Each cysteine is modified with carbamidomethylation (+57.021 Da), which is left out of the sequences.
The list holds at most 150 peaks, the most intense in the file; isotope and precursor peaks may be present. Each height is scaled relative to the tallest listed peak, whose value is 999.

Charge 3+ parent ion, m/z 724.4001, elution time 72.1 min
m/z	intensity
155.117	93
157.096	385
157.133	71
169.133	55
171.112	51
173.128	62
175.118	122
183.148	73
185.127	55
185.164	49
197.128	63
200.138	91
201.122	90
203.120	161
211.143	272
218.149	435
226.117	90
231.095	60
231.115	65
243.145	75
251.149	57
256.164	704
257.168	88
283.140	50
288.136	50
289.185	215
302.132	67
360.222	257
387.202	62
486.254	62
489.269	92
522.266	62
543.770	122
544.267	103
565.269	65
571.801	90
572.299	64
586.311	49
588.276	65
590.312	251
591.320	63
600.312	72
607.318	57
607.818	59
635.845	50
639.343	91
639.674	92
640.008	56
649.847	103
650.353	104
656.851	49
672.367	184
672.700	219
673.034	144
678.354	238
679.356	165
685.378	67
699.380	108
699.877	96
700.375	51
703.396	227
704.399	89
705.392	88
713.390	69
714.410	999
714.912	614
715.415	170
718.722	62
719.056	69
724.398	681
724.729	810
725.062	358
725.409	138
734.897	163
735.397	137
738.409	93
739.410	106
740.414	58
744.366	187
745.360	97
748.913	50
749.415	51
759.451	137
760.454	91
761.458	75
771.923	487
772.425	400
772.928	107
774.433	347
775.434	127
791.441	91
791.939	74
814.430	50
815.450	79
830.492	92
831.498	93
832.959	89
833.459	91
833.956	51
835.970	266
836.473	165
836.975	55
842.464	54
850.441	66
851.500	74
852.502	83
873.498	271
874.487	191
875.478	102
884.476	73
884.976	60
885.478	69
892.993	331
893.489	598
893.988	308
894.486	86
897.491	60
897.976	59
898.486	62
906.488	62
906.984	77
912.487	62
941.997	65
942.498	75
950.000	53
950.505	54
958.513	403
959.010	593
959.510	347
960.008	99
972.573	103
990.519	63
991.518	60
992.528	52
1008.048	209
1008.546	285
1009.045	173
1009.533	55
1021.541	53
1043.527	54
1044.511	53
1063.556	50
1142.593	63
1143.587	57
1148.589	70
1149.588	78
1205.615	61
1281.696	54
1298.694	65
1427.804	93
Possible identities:
- GVVMNKDARDIVVALTEAAAK, 99%
Chemical formula: C93H163N27O30S | Error: +0.2 ppm | Matched intensity: 77% | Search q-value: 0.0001 | Observed mass: 2170.178 Da | Residues whose order the peaks leave open: A8-R9, A20-K21
Marked peaks: 157.096 is b2 | 157.133 is int(AL-CO) | 171.112 is int(VA) | 185.127 is int(AL) | 200.138 is y2-H2O | 201.122 is y2-NH3 | 203.120 is int(VM-CO) | 218.149 is y2 | 231.095 is int(TE) | 231.115 is int(VM) | 243.145 is int(NK) | 256.164 is b3 | 257.168 is b3 isotope | 289.185 is y3 | 302.132 is int(TEA) | 360.222 is y4 | 387.202 is b4 | 486.254 is b9(2+) | 489.269 is y5 | 543.770 is b10(2+) | 544.267 is b10(2+) isotope | 590.312 is y6 | 591.320 is y6 isotope | 600.312 is b11(2+) | 639.343 is y18(3+) | 639.674 is y18(3+) isotope | 640.008 is y18(3+) 2nd isotope | 649.847 is b12(2+) | 650.353 is b12(2+) isotope | 672.367 is y19(3+) | 672.700 is y19(3+) isotope | 673.034 is y19(3+) 2nd isotope | 685.378 is y7-H2O | 699.380 is b13(2+) | 699.877 is b13(2+) isotope | 700.375 is b13(2+) 2nd isotope | 703.396 is y7 | 704.399 is y7 isotope | 705.392 is y20(3+) | 714.410 is y14(2+) | 714.912 is y14(2+) isotope | 715.415 is y14(2+) 2nd isotope | 718.722 is precursor-NH3(3+) | 719.056 is precursor-NH3(3+) isotope | 724.398 is precursor(3+) | 724.729 is precursor(3+) isotope | 725.062 is precursor(3+) 2nd isotope | 734.897 is b14(2+) | 735.397 is b14(2+) isotope | 744.366 is b7 | 771.923 is y15(2+) | 772.425 is y15(2+) isotope | 772.928 is y15(2+) 2nd isotope | 774.433 is y8 | 775.434 is y8 isotope | 791.441 is b15(2+) | 791.939 is b15(2+) isotope | 832.959 is b16-H2O(2+) | 833.459 is b16-H2O(2+) isotope | 833.956 is b16-H2O(2+) 2nd isotope | 835.970 is y16(2+) | 836.473 is y16(2+) isotope | 836.975 is y16(2+) 2nd isotope | 873.498 is y9 | 884.476 is y17-NH3(2+) | 884.976 is y17-NH3(2+) isotope | 885.478 is y17-NH3(2+) 2nd isotope | 892.993 is y17(2+) | 893.489 is y17(2+) isotope | 893.988 is y17(2+) 2nd isotope | 894.486 is y17(2+) 3rd isotope | 897.976 is b17-NH3(2+) | 898.486 is b17-NH3(2+) isotope | 906.488 is b17(2+) | 906.984 is b17(2+) isotope | 941.997 is b18(2+) | 942.498 is b18(2+) isotope | 950.000 is y18-NH3(2+) | 950.505 is y18-NH3(2+) isotope | 958.513 is y18(2+) | 959.010 is y18(2+) isotope | 959.510 is y18(2+) 2nd isotope | 960.008 is y18(2+) 3rd isotope | 972.573 is y10 | 1008.048 is y19(2+) | 1008.546 is y19(2+) isotope | 1009.045 is y19(2+) 2nd isotope | 1298.694 is b12 | 1427.804 is y14

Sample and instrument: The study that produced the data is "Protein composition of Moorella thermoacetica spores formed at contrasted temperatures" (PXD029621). Sample origin: Moorella thermoacetica ATCC 39073. Conditions of this sample: strain: ATCC 39073; material: spores; treatment: sporulation at 55 °C; medium: meat liver agar; extract: total spore protein extract. Digestion of the proteins employed trypsin. Spectra were acquired by HCD fragmentation; the instrument was Exactive Plus.